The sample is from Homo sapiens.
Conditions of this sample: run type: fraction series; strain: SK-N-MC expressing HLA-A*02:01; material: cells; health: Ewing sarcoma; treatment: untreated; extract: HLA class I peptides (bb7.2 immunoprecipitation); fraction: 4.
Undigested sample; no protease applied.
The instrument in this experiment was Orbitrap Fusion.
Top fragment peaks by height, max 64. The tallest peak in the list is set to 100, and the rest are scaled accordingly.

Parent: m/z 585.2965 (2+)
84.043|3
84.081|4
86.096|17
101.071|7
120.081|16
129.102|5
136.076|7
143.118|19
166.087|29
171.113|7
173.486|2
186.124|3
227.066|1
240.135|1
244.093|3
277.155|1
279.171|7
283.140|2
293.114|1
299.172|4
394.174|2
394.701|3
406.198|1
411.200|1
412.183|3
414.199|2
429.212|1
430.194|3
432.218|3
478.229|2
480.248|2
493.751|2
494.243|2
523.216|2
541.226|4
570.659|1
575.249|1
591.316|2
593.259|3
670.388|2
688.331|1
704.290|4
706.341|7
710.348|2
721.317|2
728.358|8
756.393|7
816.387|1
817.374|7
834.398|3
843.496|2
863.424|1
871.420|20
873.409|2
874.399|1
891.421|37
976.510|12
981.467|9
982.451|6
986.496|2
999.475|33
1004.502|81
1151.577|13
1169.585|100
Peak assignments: 166.087: y1 +F | 279.171: y2 +L | 756.393: y6 | 871.420: y7 +D | 999.475: y8 +Q | 171.113: b2 +GL | 299.172: b3 +Q | 414.199: b4 +D | 728.358: b7 +GKE | 891.421: b8 +Y | 1004.502: b9 +L | 981.467: y8-H2O | 982.451: y8-NH3 | 710.348: b7-H2O | 873.409: b8-H2O | 874.399: b8-NH3 | 986.496: b9-H2O | 493.751: b9-H2O 2+ | 494.243: b9-NH3 2+ | 143.118: a2 | 863.424: a8 | 976.510: a9 | 1169.585: p | 186.124: internal GK | 244.093: internal QD | 277.155: internal YL | 293.114: internal EY | 406.198: internal EYL | 429.212: internal QDGK | 430.194: internal DGKE | 478.229: internal GKEY | 84.081: imm K-NH3 | 86.096: imm L/I | 101.071: imm Q | 120.081: imm F | 136.076: imm Y
Best hit: GLQDGKEYLF (confidence 99%)
Monoisotopic mass: 1168.5764 Da
Share of listed intensity explained: 84%
Backbone bonds with an ion: 6 of 9
Organism: Homo sapiens
Order taken from the database: G1-L2, G5-E7